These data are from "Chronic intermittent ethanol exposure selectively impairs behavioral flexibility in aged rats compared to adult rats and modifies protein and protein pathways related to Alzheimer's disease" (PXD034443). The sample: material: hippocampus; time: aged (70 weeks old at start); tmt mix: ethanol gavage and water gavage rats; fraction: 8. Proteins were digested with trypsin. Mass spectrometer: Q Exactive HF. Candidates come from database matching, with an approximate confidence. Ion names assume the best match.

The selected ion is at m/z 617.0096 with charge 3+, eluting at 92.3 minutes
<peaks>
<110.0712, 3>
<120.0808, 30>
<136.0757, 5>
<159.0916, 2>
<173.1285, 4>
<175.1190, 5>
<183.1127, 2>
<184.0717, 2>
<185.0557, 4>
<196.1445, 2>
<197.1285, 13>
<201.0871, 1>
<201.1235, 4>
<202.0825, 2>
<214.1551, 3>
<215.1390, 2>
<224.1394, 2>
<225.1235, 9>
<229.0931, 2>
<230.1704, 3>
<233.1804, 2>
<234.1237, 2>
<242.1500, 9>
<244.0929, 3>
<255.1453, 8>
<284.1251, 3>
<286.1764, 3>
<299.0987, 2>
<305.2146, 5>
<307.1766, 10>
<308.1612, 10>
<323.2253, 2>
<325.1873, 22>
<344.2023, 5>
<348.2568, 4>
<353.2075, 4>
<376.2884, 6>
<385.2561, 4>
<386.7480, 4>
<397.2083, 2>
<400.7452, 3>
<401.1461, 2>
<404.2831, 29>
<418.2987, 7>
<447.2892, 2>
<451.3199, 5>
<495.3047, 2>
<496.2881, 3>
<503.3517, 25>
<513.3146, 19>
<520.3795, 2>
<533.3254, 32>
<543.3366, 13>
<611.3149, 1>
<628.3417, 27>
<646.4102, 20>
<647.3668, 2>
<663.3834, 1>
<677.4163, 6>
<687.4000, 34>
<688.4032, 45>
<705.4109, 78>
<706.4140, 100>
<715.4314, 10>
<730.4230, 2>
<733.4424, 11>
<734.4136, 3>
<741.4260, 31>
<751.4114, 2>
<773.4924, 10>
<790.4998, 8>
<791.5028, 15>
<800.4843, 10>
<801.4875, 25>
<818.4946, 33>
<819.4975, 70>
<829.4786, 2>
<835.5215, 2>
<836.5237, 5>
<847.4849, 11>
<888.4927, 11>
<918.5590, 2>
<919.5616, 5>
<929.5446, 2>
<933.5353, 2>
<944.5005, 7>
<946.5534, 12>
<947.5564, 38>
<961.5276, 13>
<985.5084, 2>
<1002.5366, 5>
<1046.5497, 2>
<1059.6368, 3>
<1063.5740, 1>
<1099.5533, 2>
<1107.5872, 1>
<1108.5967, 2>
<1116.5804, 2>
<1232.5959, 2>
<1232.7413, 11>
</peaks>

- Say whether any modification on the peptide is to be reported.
  Yes. What should be reported: a TMTpro tag on the N-terminus.

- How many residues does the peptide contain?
  The peptide has 13 residues.

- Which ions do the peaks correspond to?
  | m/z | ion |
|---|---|
| 175.1190 | y1 +R |
| 385.2561 | y3 +LP |
| 513.3146 | y4 +Q |
| 628.3417 | y5 +D |
| 741.4260 | y6 +L |
| 888.4927 | y7 +F |
| 1002.5366 | y8 +N |
| 1116.5804 | y9 +N |
| 418.2987 | b1 +[TMTpro]-L |
| 533.3254 | b2 +D |
| 646.4102 | b3 +L |
| 733.4424 | b4 +S |
| 847.4849 | b5 +N |
| 961.5276 | b6 +N |
| 1108.5967 | b7 +F |
| 255.1453 | y2-17 |
| 495.3047 | y4-18 |
| 496.2881 | y4-17 |
| 611.3149 | y5-17 |
| 985.5084 | y8-17 |
| 1099.5533 | y9-17 |
| 715.4314 | b4-18 |
| 829.4786 | b5-18 |
| 944.5005 | b6-17 |
| 933.5353 | a6 |
| 120.0808 | imm F |
| 305.2146 | whole tag |

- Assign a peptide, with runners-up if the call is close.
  {"[TMTpro]-LDLSNNFLDQLPR": "99%"}

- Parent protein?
  RCG29987 (Lrtm2, A6IL81), residues 97 to 109.

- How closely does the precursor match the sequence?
  Theory gives m/z 617.0095; the error is then +0.2 ppm.

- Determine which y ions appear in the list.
  y1, y3, y4, y5, y6, y7, y8 and y9.